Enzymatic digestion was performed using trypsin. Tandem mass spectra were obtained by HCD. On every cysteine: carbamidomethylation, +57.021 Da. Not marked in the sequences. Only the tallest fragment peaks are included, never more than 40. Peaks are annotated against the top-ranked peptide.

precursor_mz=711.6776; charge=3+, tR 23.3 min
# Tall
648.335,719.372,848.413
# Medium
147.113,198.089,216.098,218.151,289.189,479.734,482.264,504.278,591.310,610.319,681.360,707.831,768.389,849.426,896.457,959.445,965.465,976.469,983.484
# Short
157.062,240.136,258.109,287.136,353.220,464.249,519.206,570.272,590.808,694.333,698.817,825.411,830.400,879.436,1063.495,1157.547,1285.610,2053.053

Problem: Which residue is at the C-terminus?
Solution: Lysine, written K.

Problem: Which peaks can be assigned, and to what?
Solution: 147.113 is y1, 218.151 is y2, 289.189 is y3, 504.278 is y5, 591.310 is y6, 648.335 is y7, 719.372 is y8, 848.413 is y9, 976.469 is y10, 1063.495 is y11, 240.136 is b2, 353.220 is b3, 482.264 is b4, 610.319 is b5, 681.360 is b6, 768.389 is b7, 825.411 is b8, 896.457 is b9, 983.484 is b10, 1157.547 is b12, 1285.610 is b13, 707.831 is b14²⁺, 830.400 is y9-H2O, 959.445 is y10-NH3, 479.734 is y10-H2O²⁺, 464.249 is b4-H2O, 879.436 is b9-NH3, 965.465 is b10-H2O, 570.272 is b12-H2O²⁺, 698.817 is b14-H2O²⁺, 198.089 is internal-SQ-H2O, 216.098 is internal-SQ, 258.109 is internal-EQ, 287.136 is internal-QAS

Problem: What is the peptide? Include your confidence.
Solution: [Gln->pyro-Glu]-QKLEQASGASSSQEAGSSQAAK (99%)

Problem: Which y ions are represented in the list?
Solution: y1, y2, y3, y5, y6, y7, y8, y9, y10 and y11.

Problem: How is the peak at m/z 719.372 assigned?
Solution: m/z 719.372 is identified as y8, representing the last 8 residues (AGSSQAAK), charge 1+.